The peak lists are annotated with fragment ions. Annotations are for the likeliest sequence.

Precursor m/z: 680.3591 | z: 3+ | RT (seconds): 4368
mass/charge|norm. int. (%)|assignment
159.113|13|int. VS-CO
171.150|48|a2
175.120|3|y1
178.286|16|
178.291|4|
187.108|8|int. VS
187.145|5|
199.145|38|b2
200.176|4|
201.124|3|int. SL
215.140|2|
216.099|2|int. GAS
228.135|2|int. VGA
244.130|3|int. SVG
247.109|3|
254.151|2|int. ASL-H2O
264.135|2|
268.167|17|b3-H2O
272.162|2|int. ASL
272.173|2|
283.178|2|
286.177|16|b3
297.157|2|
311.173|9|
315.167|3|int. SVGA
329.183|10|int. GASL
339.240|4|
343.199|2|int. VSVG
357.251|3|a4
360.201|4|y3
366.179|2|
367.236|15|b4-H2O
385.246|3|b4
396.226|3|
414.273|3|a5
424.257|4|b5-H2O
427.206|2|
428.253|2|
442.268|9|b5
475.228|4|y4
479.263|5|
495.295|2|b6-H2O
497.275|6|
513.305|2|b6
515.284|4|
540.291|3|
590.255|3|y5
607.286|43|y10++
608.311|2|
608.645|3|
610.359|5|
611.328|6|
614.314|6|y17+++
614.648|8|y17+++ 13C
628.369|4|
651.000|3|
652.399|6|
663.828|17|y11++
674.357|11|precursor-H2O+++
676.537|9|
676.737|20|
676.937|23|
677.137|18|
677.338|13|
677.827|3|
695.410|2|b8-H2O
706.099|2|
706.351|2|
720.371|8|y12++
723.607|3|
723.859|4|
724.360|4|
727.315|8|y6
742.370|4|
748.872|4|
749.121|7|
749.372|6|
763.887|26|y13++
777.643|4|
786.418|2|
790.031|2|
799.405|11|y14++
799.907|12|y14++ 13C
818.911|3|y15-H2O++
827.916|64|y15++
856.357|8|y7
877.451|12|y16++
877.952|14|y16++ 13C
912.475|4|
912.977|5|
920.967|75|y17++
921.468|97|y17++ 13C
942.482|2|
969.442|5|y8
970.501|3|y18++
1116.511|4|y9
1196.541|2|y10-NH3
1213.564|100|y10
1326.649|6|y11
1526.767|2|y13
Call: VVSVGASLIPFLEHDDANR
Probability correct: 99%
Lower-ranked matches: n/a
Modified residues: none
Formula: C90H143N25O29
Calculated mass: 2038.0484 Da
Precursor mass error: +3.5 ppm
Bond coverage: 17 of 18
From protein: DNA-directed RNA polymerase subunit beta (rpoB, P0A8V4)
Observed mass: 2038.055 Da
Specificity: one end was not made by the enzyme

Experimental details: The sample comes from Escherichia coli. Recorded for this sample: fraction: peptide SEC fraction 8. The enzyme used for digestion was trypsin. Acquisition details: instrument Orbitrap Fusion Lumos, fragmentation HCD.